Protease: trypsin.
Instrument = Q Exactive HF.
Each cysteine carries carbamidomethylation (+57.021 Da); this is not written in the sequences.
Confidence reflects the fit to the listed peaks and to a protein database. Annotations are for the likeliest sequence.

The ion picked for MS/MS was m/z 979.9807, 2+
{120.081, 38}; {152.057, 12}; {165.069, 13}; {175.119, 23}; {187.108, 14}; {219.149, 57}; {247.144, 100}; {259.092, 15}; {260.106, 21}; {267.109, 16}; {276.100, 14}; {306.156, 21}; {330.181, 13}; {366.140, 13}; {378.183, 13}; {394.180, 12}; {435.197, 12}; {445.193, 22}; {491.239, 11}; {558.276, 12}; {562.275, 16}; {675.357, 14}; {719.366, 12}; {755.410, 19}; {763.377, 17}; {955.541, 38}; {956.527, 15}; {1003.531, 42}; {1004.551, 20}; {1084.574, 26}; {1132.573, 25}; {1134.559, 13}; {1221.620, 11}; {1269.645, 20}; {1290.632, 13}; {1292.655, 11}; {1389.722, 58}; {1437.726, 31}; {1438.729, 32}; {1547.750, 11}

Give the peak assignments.
175.119 is y1; 306.156 is y2; 491.239 is y5; 562.275 is y6; 675.357 is y7; 1003.531 is y11; 1132.573 is y12; 1269.645 is y13; 1437.726 is y15; 719.366 is y15²⁺; 247.144 is b2; 394.180 is b3; 763.377 is b15²⁺; 558.276 is y12-NH3²⁺; 330.181 is b3-CH4SO; 219.149 is a2; 260.106 is internal GAM; 267.109 is internal HE; 276.100 is internal M(ox)Q; 435.197 is internal PAHE; 120.081 is imm. F; 1438.729 is y15 M+1

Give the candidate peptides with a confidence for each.
VFM(ox)QPAHEGTGIIAGGAMR
Confidence in the match: confident, 99%

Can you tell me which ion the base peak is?
m/z 247.144: b2, the first 2 residues (VF), charge 1+.